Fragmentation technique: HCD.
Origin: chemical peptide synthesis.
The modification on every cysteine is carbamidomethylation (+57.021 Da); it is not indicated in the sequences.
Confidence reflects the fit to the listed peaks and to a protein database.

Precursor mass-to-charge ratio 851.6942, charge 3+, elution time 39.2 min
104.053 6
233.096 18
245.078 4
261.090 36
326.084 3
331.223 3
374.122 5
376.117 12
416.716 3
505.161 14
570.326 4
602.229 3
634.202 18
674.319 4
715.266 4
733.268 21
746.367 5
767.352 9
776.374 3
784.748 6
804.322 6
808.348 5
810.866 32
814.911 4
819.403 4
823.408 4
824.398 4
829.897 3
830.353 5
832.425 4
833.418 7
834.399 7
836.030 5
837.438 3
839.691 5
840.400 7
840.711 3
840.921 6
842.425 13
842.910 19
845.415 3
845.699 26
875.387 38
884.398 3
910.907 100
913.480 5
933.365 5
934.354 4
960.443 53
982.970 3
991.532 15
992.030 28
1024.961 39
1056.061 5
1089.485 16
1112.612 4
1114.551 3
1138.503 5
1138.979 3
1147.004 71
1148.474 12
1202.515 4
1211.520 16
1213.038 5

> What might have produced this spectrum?
1. MEDEEVAESWEEAADSGEIDRR (prob. 99%)

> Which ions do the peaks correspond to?
  104.053 immonium M
  233.096 a2
  245.078 internal-ED
  261.090 b2
  331.223 y2
  374.122 internal-EDE
  376.117 b3
  416.716 y7²⁺
  505.161 b4
  634.202 b5
  674.319 y12²⁺
  715.266 b6-H2O
  733.268 b6
  767.352 y13²⁺
  810.866 y14²⁺
  832.425 y7
  845.699 precursor-H2O³⁺
  875.387 y15²⁺
  910.907 y16²⁺
  960.443 y17²⁺
  1024.961 y18²⁺
  1089.485 y19²⁺
  1147.004 y20²⁺
  1202.515 y21-H2O²⁺
  1211.520 y21²⁺